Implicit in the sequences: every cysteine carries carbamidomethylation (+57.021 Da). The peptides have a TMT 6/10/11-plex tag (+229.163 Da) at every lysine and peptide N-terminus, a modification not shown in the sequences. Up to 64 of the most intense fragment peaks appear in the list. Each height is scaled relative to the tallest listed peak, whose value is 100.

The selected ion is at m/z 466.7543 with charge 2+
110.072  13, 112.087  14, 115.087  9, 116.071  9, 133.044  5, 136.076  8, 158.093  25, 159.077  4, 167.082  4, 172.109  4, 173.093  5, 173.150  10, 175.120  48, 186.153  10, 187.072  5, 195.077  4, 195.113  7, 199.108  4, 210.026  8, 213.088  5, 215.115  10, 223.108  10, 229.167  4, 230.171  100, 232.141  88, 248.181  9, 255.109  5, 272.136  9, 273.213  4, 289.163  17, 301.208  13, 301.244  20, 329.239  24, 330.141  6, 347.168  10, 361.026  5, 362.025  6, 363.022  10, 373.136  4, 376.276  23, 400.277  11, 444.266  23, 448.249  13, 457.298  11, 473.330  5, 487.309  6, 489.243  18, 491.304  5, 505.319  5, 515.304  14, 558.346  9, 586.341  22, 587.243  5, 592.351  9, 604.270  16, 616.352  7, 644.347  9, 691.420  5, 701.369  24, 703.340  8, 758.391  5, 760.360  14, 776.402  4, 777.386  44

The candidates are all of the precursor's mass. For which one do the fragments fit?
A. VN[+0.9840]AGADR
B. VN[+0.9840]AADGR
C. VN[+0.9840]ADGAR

B = VN[+0.9840]AADGR. b and y ions that find a matching peak: 7 for A, 11 for B and 7 for C.

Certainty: firm
Matched peaks: 112.09: Imm-R-NH3; 158.09: y1-NH3+; 159.08: N[+0.9840]A-CO internal; 175.12: y1+; 187.07: N[+0.9840]A internal; 215.12: y2-NH3+; 230.17: whole tag; 232.14: y2+; 301.24: a1+; 329.24: b1+; 330.14: y3-NH3+; 347.17: y3+; 373.14: N[+0.9840]AAD internal; 444.27: b2+; 487.31: a3+; 489.24: y5+; 515.30: b3+; 558.35: a4+; 586.34: b4+; 587.24: y6-NH3+; 604.27: y6+; 701.37: b5+; 758.39: b6+